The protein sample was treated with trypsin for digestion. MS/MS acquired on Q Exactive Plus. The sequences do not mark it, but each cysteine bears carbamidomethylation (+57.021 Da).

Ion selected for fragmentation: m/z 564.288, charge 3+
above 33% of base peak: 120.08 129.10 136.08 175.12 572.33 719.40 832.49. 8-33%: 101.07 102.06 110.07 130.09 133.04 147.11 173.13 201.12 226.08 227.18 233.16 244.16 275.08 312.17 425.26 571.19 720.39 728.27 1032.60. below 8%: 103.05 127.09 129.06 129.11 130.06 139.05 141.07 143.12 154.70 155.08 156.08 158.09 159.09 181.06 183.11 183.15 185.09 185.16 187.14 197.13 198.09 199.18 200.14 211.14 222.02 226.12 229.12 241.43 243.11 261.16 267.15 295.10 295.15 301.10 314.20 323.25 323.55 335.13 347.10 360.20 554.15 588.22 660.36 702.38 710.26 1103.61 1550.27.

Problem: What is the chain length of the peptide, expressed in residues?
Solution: Number of residues: 14.

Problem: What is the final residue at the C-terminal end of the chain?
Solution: Arginine, symbol R.

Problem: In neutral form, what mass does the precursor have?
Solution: By the relation M = (m/z − 1.00728) × 3, M is 1689.842 Da.

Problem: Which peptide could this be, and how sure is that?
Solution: QNCNAASLLFFLHR
Estimated confidence: firm, 99%
Lower-ranked matches: none

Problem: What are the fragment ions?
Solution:
a1: 101.07
H immonium: 110.07
F immonium: 120.08
C(cam) immonium: 133.04
y1-NH3: 158.09
SL-CO internal: 173.13
y1: 175.12
SL-H2O internal: 183.11
LL-CO internal: 199.18
SL internal: 201.12
b2-NH3: 226.08
LL internal: 227.18
LF-CO internal: 233.16
b2: 243.11
LF internal: 261.16
NC internal: 275.08
y2-NH3: 295.15
y2: 312.17
y5++: 360.20
y3: 425.26
b5-NH3: 571.19
y4: 572.33
b5: 588.22
y5-NH3: 702.38
y5: 719.40
b7-H2O: 728.27
y6: 832.49
y8: 1032.60

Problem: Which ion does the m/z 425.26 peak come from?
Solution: Assignment for m/z 425.26: y3, i.e. the last 3 residues (LHR), charge 1+.